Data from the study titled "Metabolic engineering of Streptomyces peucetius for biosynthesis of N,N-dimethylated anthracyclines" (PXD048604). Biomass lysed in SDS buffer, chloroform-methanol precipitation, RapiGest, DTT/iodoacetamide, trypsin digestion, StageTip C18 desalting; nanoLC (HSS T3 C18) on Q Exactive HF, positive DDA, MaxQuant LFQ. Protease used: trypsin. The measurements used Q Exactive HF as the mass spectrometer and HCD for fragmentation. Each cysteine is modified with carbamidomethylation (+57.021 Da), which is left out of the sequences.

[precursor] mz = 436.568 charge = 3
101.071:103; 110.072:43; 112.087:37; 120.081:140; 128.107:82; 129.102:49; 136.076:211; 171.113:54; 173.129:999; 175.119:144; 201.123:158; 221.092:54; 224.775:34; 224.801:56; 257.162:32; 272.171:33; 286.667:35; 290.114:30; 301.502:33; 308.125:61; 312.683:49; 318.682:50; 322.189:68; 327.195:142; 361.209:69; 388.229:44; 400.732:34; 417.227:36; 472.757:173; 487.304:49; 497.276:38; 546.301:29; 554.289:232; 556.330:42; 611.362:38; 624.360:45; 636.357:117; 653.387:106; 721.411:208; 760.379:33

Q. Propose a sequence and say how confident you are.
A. TVYGSFPGARPR, confident, 99%

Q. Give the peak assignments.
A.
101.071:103 none; 110.072:43 none; 112.087:37 imm R-NH3; 120.081:140 imm F; 128.107:82 none; 129.102:49 none; 136.076:211 imm Y; 171.113:54 none; 173.129:999 a2; 175.119:144 y1; 201.123:158 b2; 221.092:54 internal YG; 224.775:34 none; 224.801:56 none; 257.162:32 none; 272.171:33 y2; 286.667:35 none; 290.114:30 internal YGS-H2O; 301.502:33 none; 308.125:61 internal YGS; 312.683:49 none; 318.682:50 y6-NH3++; 322.189:68 none; 327.195:142 y6++; 361.209:69 none; 388.229:44 none; 400.732:34 y7++; 417.227:36 none; 472.757:173 y9++; 487.304:49 none; 497.276:38 none; 546.301:29 none; 554.289:232 y10++; 556.330:42 y5; 611.362:38 none; 624.360:45 none; 636.357:117 y6-NH3; 653.387:106 y6; 721.411:208 none; 760.379:33 none